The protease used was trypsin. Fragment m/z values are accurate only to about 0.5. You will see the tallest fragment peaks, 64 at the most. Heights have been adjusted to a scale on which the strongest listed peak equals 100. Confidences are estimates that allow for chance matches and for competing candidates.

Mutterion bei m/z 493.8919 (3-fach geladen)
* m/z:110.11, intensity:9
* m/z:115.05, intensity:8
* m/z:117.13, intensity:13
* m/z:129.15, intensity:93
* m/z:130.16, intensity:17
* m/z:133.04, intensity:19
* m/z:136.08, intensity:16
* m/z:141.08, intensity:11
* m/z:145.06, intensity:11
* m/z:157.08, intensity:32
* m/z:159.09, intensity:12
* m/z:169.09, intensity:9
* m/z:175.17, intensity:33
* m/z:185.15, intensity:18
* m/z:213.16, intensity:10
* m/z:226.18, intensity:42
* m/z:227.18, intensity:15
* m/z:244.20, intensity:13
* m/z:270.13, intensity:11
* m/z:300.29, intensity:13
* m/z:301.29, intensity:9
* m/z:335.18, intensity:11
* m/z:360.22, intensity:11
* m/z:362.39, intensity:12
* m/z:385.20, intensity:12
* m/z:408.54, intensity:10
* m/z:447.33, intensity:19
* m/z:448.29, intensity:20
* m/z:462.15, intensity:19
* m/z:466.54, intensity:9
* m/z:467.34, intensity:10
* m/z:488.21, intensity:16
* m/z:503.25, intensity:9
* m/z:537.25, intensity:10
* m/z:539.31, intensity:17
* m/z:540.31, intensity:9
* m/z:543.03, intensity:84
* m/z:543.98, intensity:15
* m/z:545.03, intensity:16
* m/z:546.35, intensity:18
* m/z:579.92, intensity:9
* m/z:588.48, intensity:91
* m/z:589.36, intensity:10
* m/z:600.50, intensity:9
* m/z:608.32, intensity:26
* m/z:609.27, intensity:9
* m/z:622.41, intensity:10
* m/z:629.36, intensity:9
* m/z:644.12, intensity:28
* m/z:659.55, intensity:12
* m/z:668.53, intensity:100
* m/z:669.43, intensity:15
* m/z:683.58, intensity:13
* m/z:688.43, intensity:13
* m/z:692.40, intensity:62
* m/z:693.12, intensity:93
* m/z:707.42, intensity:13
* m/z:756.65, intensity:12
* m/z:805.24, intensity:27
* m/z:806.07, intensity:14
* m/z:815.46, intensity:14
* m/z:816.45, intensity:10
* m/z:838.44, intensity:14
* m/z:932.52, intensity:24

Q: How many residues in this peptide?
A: 12 residues in total.

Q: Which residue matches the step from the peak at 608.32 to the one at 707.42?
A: Delta = 99.10; match: valine (V) (residue mass 99.07).

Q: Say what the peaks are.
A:
117.13 a2
145.06 b2
157.08 y1-H2O
175.17 y1
335.18 y2
448.29 y3
488.21 parent-H2O^3
545.03 y8^2
588.48 y9^2
608.32 y4
609.27 y4 iso1
668.53 y10^2
707.42 y5
932.52 y7

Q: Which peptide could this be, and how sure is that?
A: GSC(cam)SRPQVC(cam)IC(cam)R
Probability: 99%
Lower-ranked matches: -

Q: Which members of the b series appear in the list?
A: b2.